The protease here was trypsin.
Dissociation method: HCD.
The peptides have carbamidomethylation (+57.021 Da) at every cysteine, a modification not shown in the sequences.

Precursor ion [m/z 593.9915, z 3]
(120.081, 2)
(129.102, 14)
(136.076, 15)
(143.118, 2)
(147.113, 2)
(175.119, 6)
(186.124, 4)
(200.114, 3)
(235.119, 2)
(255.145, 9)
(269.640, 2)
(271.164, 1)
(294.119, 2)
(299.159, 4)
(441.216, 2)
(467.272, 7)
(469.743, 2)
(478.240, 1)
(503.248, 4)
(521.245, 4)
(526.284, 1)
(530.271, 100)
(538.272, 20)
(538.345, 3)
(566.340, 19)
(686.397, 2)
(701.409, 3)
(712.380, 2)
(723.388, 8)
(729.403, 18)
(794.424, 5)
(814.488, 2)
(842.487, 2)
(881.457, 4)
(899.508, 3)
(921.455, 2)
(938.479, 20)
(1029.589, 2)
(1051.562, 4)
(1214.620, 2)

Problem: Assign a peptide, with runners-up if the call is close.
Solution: (carb)-RPAVVYIGSAGKPHER
Match confidence: confident

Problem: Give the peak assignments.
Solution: 136.08 [immonium Y]; 175.12 [y1]; 186.12 [internal GK]; 200.11 [b1]; 235.12 [internal PH]; 269.64 [y4++]; 441.22 [y3]; 467.27 [b4]; 469.74 [y9++]; 521.25 [y4-NH3]; 526.28 [y10++]; 538.27 [y4]; 538.35 [a5]; 566.34 [b5]; 701.41 [a6]; 712.38 [b6-NH3]; 723.39 [y6]; 729.40 [b6]; 794.42 [y7]; 814.49 [a7]; 842.49 [b7]; 881.46 [y8]; 899.51 [b8]; 921.46 [y9-NH3]; 938.48 [y9]; 1051.56 [y10]; 1214.62 [y11]

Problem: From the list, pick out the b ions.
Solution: b1, b4, b5, b6, b7 and b8.

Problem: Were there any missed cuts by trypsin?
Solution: Missed cleavages: none.

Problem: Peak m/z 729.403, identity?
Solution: The ion at m/z 729.403 is b6, corresponding to the first 6 residues (RPAVVY), charge 1+.

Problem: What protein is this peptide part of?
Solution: Probable ATP-dependent RNA helicase DDX23 (DDX23, Q9BUQ8), residues 623 to 638.